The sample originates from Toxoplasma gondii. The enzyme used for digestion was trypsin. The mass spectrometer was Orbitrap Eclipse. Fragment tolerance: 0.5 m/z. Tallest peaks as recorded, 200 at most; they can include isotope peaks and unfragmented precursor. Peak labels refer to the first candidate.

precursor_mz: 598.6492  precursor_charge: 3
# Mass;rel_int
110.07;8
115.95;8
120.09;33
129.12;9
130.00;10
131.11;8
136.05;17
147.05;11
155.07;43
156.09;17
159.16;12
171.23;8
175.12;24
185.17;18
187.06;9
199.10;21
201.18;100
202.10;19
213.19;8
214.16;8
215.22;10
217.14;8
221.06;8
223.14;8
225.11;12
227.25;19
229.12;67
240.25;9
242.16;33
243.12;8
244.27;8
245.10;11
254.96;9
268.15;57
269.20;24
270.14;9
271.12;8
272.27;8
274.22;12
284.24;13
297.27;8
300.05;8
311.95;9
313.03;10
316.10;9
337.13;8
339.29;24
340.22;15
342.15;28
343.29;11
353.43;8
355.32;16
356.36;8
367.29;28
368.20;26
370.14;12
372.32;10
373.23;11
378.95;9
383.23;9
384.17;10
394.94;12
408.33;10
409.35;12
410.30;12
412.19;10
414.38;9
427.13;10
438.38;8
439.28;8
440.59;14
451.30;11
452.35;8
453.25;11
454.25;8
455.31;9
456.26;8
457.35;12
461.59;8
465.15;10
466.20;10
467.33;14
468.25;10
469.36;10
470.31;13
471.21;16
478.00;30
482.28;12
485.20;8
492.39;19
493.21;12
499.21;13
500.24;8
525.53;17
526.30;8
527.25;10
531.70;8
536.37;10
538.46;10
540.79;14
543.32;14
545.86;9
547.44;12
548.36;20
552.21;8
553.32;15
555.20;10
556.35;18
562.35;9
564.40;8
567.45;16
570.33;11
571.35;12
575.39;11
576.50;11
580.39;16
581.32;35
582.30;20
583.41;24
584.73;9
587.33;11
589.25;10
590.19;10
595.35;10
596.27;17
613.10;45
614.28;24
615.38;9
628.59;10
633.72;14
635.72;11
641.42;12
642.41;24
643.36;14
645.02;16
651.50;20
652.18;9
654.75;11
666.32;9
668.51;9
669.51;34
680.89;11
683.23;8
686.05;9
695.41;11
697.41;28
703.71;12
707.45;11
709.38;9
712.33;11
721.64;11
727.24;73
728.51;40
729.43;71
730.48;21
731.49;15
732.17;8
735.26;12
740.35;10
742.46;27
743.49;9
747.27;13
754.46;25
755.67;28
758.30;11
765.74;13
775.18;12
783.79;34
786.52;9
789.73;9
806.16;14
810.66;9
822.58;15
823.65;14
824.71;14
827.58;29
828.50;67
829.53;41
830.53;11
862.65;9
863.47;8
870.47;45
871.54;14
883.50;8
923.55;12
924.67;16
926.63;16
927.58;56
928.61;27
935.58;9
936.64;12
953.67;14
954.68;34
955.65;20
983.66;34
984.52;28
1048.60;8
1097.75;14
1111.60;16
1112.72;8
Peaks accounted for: 175.12: y(1) +R | 383.23: y(3) +AH | 543.32: y(4) +C[+57.0215] | 742.46: y(6) +QA | 870.47: y(7) +Q | 983.66: y(8) +L | 492.39: y(8)^2 | 1111.60: y(9) +Q | 556.35: y(9)^2 | 613.10: y(10)^2 +L | 669.51: y(11)^2 +I | 727.24: y(12)^2 +D | 485.20: y(12)^3 | 783.79: y(13)^2 +I | 229.12: b(2) +DL | 457.35: b(4) +ID | 570.33: b(5) +I | 924.67: b(8) +LQL | 810.66: b(14)^2 | 552.21: b(5)-H2O | 201.18: a(2) | 110.07: H immonium | 743.49: y(6) isotope | 871.54: y(7) isotope | 1112.72: y(9) isotope
Sequence: DLIDILQLQQAC[+57.0215]AHR (prob. 0.99)
Mods: carbamidomethylation on C12 | Molecular formula: C76H128N24O24S | Calculated monoisotopic mass: 1792.9254 Da | Precursor error: +0.2 ppm | Matched intensity: 20% | From protein: Uncharacterized protein (TGME49_304640, A0A125YTH9) | Protein positions: 456-470 | Species: Toxoplasma gondii | Precursor neutral mass: 1792.926 Da | Order not shown by the fragments: D1-L2, Q10-A11, A13-H14